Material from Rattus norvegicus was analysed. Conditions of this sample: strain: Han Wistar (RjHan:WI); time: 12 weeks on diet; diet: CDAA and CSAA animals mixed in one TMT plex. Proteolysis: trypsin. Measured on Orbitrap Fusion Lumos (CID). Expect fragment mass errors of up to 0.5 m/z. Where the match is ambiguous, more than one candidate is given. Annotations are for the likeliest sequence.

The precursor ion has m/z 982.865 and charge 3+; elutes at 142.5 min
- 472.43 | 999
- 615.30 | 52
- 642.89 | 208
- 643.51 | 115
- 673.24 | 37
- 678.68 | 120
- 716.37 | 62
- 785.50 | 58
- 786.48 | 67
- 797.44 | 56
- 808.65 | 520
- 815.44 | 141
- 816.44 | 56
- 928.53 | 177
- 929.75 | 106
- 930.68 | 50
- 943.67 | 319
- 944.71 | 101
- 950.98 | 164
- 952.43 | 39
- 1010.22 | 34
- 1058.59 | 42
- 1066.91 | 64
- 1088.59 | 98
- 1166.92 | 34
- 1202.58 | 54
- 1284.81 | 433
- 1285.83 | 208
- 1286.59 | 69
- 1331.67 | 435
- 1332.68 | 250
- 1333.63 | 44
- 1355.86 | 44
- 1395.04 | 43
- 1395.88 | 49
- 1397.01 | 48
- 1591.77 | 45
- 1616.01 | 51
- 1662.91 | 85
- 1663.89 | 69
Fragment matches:
mz,ion
943.67,y4
472.43,y4(2+)
1284.81,y7
642.89,y7(2+)
1355.86,y8
678.68,y8(2+)
1616.01,y10
808.65,y10(2+)
1010.22,y14(2+)
1066.91,y15(2+)
1166.92,y17(2+)
615.30,b4
716.37,b5
815.44,b6
928.53,b7
1088.59,b8
1202.58,b10
1331.67,b11
1591.77,b13
1662.91,b14
797.44,b6-18
816.44,b6 13C
944.71,y4 13C
1285.83,y7 13C
1332.68,b11 13C
1663.89,b14 13C
Best hit: (+229.16)-EQGATVLC(+57.02)GGEPYAPEDPK(+229.16)LK(+229.16)
Reliability: 99%
Lower-ranked matches: -
Modifications: a TMT 6/10/11-plex tag on the N-terminus, carbamidomethylation on C8, a TMT 6/10/11-plex tag on K19 and a TMT 6/10/11-plex tag on K21; Elemental formula: C122[13C]12H215N28[15N]3O40S; Calculated mass: 2945.5777 Da; Explained intensity: 84%; Protein match: 4-trimethylaminobutyraldehyde dehydrogenase (Aldh9a1, Q9JLJ3); Location: 348-368; Residues whose order the peaks leave open: E1-A4, P12-Y13, P15-D17, P18-K21